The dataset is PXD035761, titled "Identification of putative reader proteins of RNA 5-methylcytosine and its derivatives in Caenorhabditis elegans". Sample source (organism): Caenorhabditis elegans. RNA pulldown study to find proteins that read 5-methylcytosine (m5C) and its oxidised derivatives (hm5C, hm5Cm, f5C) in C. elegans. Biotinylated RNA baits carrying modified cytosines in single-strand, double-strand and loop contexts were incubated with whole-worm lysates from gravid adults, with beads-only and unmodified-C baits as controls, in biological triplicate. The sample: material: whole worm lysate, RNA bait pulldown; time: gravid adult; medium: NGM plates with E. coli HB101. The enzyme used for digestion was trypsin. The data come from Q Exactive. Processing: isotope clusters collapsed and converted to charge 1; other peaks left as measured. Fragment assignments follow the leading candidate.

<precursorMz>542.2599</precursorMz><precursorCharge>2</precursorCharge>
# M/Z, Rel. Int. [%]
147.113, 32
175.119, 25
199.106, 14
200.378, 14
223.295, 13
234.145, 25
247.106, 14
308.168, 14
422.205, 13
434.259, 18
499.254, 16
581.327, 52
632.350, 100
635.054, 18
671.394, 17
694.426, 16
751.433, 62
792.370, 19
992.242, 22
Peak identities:
  751.433 y7+
  581.327 y5+
  147.113 y1+
  234.145 y2+
  434.259 y4+
Top candidate: GDC(+57.02)GLFSLSK [very strong, 99%]
Backbone bonds with an ion: 5 of 9